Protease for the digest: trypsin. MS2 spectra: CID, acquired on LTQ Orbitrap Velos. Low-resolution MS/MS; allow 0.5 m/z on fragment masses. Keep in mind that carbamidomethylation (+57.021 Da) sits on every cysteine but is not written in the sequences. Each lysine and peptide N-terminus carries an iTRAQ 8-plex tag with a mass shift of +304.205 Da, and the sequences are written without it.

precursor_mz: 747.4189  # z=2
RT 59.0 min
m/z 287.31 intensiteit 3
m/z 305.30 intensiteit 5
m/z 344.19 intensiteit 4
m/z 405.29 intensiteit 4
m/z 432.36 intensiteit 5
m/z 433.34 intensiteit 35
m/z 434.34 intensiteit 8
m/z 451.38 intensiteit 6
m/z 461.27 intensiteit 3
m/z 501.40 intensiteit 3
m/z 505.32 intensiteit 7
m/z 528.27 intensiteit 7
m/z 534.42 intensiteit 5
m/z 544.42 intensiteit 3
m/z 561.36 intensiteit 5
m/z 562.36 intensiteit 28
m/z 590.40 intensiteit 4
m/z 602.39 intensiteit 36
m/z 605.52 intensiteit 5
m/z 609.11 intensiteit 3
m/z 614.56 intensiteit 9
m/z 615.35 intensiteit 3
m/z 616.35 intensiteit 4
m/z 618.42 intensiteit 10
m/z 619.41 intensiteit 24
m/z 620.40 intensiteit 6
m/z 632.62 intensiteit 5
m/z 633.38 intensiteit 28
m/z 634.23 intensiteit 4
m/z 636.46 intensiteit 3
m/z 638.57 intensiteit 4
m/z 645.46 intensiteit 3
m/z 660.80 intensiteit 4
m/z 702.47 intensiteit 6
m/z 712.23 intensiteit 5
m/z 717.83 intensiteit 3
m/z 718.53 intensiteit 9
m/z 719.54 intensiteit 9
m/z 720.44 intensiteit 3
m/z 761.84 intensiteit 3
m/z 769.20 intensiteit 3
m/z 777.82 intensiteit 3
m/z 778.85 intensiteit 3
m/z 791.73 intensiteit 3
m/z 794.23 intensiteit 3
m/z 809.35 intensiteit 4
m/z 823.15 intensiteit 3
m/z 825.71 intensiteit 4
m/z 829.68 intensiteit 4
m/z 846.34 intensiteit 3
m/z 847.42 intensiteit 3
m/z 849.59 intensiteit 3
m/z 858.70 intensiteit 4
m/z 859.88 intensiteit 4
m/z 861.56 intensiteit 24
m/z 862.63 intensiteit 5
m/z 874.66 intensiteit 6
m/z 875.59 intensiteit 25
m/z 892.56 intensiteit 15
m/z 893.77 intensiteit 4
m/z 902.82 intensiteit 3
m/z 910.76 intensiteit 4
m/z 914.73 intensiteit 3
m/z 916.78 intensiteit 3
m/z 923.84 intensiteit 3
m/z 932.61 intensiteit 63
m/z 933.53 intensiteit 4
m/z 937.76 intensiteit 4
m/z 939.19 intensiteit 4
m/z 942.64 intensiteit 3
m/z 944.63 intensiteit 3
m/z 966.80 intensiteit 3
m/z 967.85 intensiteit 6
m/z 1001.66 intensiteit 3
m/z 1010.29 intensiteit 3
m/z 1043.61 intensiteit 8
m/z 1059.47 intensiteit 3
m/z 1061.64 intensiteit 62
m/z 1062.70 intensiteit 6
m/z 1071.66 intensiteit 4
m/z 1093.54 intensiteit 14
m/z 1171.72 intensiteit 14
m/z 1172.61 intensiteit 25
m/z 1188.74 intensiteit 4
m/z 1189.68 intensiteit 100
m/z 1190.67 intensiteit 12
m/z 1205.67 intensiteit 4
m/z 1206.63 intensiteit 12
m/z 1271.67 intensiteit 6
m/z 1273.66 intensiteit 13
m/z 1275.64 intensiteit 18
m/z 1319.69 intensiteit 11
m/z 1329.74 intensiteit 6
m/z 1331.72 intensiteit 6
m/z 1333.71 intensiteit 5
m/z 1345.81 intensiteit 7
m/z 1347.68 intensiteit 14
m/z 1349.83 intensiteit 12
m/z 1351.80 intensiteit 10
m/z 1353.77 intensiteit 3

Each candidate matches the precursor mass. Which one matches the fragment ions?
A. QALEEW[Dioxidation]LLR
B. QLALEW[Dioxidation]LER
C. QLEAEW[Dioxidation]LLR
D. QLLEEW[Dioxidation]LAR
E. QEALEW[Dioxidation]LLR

E.

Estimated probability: 0.90
Explained peaks:
b7-NH3: 1189.68
y7: 932.61
y8: 1061.64
y4-NH3: 602.39
b1: 433.34
b2: 562.36
b3: 633.38
b5: 875.59
y6: 861.56
y4: 619.41
b6: 1093.54
b7: 1206.63
b7-NH3 M+1: 1190.67
b8: 1319.69
a4: 718.53
b1 M+1: 434.34
y8-H2O: 1043.61
y8 M+1: 1062.70
y4 M+1: 620.40
y6 M+1: 862.63
a2: 534.42
y7 M+1: 933.53
b3 M+1: 634.23
b7-H2O: 1188.74
b3-NH3: 616.35
a1: 405.29
b2-H2O: 544.42